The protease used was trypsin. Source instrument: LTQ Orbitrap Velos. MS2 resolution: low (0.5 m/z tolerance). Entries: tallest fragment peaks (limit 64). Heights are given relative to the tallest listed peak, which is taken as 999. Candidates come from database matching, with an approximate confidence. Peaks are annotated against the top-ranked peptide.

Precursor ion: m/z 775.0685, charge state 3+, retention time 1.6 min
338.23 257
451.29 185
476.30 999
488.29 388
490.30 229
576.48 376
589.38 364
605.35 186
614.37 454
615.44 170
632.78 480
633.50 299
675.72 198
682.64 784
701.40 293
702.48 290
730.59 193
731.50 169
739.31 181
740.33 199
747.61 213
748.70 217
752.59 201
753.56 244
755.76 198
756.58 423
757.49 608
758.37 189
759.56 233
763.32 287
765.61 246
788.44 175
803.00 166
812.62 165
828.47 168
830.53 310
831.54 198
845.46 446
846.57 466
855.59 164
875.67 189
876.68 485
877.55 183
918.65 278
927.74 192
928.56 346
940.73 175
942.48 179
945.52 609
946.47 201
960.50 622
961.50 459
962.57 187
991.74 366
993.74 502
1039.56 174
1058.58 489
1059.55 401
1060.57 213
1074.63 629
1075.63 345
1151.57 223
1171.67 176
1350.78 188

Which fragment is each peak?
338.23 [y2] | 451.29 [y3] | 614.37 [y4] | 701.40 [y5] | 788.44 [y6] | 845.46 [y7] | 960.50 [y8] | 1059.55 [y9] | 748.70 [y13++] | 918.65 [y16++] | 488.29 [b4] | 828.47 [b7] | 1151.57 [b10] | 576.48 [b10++] | 632.78 [b11++] | 682.64 [b12++] | 855.59 [b16++] | 993.74 [b18++] | 942.48 [y8-H2O] | 759.56 [b14-H2O++] | 803.00 [b15-H2O++] | 846.57 [b16-H2O++] | 615.44 [y4 isotope] | 961.50 [y8 isotope] | 1060.57 [y9 isotope]

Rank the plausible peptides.
M[+15.9949]VQIPENPLILVDGSSYLYR
Reliability: 99%